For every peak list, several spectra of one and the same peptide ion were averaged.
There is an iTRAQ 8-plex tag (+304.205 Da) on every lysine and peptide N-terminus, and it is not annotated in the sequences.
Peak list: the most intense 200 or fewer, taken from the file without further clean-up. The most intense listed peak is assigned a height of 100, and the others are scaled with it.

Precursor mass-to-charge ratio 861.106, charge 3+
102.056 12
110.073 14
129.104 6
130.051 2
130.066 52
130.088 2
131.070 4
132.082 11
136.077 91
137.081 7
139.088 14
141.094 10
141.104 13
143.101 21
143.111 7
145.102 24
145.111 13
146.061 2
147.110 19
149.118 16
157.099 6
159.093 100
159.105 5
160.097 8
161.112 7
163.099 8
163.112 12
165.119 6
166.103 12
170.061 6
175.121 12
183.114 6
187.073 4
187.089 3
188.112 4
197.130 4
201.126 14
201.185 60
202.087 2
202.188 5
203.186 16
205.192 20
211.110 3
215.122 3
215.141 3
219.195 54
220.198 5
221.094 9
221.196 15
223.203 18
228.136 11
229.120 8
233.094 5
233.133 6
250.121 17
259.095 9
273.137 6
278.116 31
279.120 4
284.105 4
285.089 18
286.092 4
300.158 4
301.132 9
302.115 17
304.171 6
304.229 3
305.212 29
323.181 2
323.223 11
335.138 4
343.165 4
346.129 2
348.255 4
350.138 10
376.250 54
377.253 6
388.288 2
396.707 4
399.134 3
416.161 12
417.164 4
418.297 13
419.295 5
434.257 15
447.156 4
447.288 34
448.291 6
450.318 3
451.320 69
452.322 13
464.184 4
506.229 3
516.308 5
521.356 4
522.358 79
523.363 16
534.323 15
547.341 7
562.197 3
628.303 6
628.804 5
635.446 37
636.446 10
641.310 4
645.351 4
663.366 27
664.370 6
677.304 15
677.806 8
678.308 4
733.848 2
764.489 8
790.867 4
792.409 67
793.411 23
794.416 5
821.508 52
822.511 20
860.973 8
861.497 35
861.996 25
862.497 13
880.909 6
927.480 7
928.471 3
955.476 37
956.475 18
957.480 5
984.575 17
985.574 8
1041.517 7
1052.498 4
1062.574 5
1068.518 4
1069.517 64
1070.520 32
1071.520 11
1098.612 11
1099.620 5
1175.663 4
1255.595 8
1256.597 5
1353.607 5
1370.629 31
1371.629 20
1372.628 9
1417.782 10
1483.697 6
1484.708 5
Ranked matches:
1. AASEEYNWDLNYGEIAK, secure, 99%
Mods: only the fixed ones
From protein: 6-phosphogluconate dehydrogenase, decarboxylating (gnd, P00350)
Stretches of unproven order: none
Labelled peaks: 159.093 -> W immonium, 136.077 -> Y immonium, 522.358 -> y2, 451.320 -> y1, 792.409 -> b5, 1069.517 -> b7, 376.250 -> b1, 821.508 -> y5, 955.476 -> b6, 635.446 -> y3, 447.288 -> b2, 1070.520 -> b7 13C, 1370.629 -> b9, 278.116 -> int. YN, 305.212 -> whole tag, 663.366 -> b4, 793.411 -> b5 13C, 822.511 -> y5 13C, 1371.629 -> b9 13C, 956.475 -> b6 13C, 250.121 -> int. YN-CO, 302.115 -> int. WD, 984.575 -> y6, 523.363 -> y2 13C, 534.323 -> b3, 201.126 -> int. DL-CO, 452.322 -> y1 13C, 416.161 -> int. NWD, 102.056 -> E immonium, 1071.520 -> b7 13C2, 228.136 -> int. LN, 1098.612 -> y7, 636.446 -> y3 13C, 350.138 -> int. YGE, 259.095 -> int. EE, 301.132 -> int. NW, 221.094 -> int. YG, 1372.628 -> b9 13C2, 1255.595 -> b8, 985.574 -> y6 13C, 229.120 -> int. DL, 764.489 -> y4, 160.097 -> W immonium 13C, 137.081 -> Y immonium 13C, 1041.517 -> a7, 927.480 -> a6, 273.137 -> int. NW-CO, 377.253 -> b1 13C, 664.370 -> b4 13C, 448.291 -> b2 13C, 1483.697 -> b10, 419.295 -> a2, 1353.607 -> b9-NH3, 1256.597 -> b8 13C, 1099.620 -> y7 13C, 516.308 -> b3-H2O, 794.416 -> b5 13C2, 957.480 -> b6 13C2, 1484.708 -> b10 13C, 335.138 -> int. NYG, 645.351 -> b4-H2O, 300.158 -> int. GEI, 1052.498 -> b7-NH3, 187.073 -> int. GE, 417.164 -> int. ASEE, 464.184 -> int. NYGE, 279.120 -> int. YN 13C, 348.255 -> a1, 343.165 -> int. DLN, 506.229 -> int. DLNY, 928.471 -> a6 13C, 346.129 -> int. SEE

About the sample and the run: Taxon: Escherichia coli. Dissociation method: HCD.